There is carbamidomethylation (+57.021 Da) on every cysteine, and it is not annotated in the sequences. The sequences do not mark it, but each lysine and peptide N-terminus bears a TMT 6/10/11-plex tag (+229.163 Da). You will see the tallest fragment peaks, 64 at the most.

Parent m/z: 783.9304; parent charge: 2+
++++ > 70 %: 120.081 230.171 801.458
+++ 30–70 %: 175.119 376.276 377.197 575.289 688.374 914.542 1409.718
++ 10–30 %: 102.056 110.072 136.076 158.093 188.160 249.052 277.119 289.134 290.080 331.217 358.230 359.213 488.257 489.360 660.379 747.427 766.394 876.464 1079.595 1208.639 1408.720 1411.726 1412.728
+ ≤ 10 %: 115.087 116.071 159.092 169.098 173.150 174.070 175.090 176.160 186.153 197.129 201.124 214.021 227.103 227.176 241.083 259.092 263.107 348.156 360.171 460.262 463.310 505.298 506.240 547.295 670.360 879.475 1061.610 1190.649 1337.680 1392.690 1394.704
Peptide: EESLLLFEAMR
Reliability: 99%
PTMs: only the fixed ones | Chemical formula: C67[13C]4H116N15[15N]O21S | Calculated monoisotopic mass: 1565.8326 Da | Source protein: Glutamine--tRNA ligase (Qars1, Q8BML9) | Residues the ladder does not order: A9-M10
Annotated peaks: 102.056: E immonium | 120.081: F immonium | 158.093: y1-NH3+ | 175.119: y1+ | 201.124: internal SL | 227.176: internal LL | 230.171: whole tag | 277.119: internal FE | 289.134: y2-NH3+ | 331.217: a1+ | 348.156: internal FEA | 359.213: b1+ | 360.171: y3-NH3+ | 377.197: y3+ | 460.262: a2+ | 488.257: b2+ | 506.240: y4+ | 547.295: a3+ | 575.289: b3+ | 660.379: a4+ | 670.360: b4-H2O+ | 688.374: b4+ | 766.394: y6+ | 801.458: b5+ | 879.475: y7+ | 914.542: b6+ | 1061.610: b7+ | 1079.595: y9+ | 1190.649: b8+ | 1208.639: y10+

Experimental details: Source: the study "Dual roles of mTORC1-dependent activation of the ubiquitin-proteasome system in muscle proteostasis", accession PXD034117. Sample source (organism): Mus musculus. Conditions of this sample: material: skeletal muscle. Proteolysis: trypsin. MS/MS acquired on Q Exactive HF.